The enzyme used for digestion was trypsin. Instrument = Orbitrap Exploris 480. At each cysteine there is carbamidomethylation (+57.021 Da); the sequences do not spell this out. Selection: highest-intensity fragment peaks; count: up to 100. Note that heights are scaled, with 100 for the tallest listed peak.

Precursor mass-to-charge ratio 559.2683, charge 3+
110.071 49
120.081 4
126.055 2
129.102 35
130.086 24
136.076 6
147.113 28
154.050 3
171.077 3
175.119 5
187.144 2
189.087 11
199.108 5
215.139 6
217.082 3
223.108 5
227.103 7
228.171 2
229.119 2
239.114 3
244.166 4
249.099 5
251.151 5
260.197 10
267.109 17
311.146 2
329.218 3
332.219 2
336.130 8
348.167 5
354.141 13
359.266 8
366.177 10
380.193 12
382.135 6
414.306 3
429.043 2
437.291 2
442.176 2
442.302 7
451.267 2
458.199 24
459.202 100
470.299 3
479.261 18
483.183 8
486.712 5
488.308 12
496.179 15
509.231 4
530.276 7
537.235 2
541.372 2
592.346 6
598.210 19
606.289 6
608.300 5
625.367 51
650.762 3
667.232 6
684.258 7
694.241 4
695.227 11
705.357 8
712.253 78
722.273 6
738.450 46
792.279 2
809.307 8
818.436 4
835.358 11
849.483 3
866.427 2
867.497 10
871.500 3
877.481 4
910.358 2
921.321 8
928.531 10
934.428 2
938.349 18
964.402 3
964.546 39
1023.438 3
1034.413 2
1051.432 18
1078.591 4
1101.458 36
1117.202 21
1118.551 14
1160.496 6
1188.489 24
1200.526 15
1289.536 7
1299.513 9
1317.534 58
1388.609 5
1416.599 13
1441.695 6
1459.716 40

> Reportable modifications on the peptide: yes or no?
No, none to report.

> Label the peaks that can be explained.
Imm-H at 110.071; y1-H2O+ at 129.102; y1-NH3+ at 130.086; y1+ at 147.113; a2+ at 189.087; internal PE-CO at 199.108; b2+ at 217.082; internal PE at 227.103; internal EV at 229.119; internal EH-CO at 239.114; internal EH-H2O at 249.099; internal LH at 251.151; y2+ at 260.197; internal EH at 267.109; b3-H2O+ at 336.130; internal HEV-H2O at 348.167; b3+ at 354.141; y3+ at 359.266; internal HEV at 366.177; internal ELH at 380.193; internal HED at 382.135; y4-H2O+ at 470.299; internal LHEV at 479.261; b4+ at 483.183; y4+ at 488.308; internal HEDN at 496.179; b5+ at 598.210; internal PELHE at 606.289; y5+ at 625.367; b11-NH3++ at 650.762; a6+ at 684.258; b6-H2O+ at 694.241; b6-NH3+ at 695.227; internal PELHEV at 705.357; b6+ at 712.253; y6+ at 738.450; b7-NH3+ at 792.279; b7+ at 809.307; y7-H2O+ at 849.483; y7+ at 867.497; a8+ at 910.358; b8-NH3+ at 921.321; b8+ at 938.349; y8+ at 964.546; a9+ at 1023.438; b9-NH3+ at 1034.413; b9+ at 1051.432; y9+ at 1078.591; a10+ at 1160.496; b10+ at 1188.489; a11+ at 1289.536; b11-H2O+ at 1299.513; b11+ at 1317.534; a12+ at 1388.609; b12+ at 1416.599; y12-H2O+ at 1441.695; y12+ at 1459.716

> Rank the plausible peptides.
SEHEDNPELHEVLK, probability 99%

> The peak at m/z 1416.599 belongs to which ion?
The ion observed at m/z 1416.599 is b12+. It represents the first 12 residues (SEHEDNPELHEV), charge 1+.

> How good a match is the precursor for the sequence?
The m/z should be 559.2689 in theory, so the error is -1.1 ppm.

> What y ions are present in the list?
y1, y2, y3, y4, y5, y6, y7, y8, y9 and y12.